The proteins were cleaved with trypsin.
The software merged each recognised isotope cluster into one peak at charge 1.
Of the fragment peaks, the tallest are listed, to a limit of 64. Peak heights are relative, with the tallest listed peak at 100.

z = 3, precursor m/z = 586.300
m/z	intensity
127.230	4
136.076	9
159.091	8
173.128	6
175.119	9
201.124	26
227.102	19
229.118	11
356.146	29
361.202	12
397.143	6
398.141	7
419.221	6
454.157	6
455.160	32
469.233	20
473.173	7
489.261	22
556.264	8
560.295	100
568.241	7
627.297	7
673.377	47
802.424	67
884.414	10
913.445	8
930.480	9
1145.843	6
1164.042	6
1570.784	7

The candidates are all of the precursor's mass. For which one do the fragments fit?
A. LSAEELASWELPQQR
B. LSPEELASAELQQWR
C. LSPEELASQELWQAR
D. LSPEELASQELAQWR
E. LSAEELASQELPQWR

Candidate D. b and y ions matched: 2 for A, 6 for B, 7 for C, 9 for D and 4 for E.

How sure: high, 99%
Explained peaks: {"159.09": "imm W", "173.13": "a2", "175.12": "y1", "201.12": "b2", "227.10": "internal PE", "356.15": "internal PEE", "361.20": "y2", "469.23": "internal PEEL", "489.26": "y3", "556.26": "b5", "560.30": "y4", "627.30": "internal PEELAS", "673.38": "y5", "802.42": "y6", "913.45": "y7-NH3", "930.48": "y7"}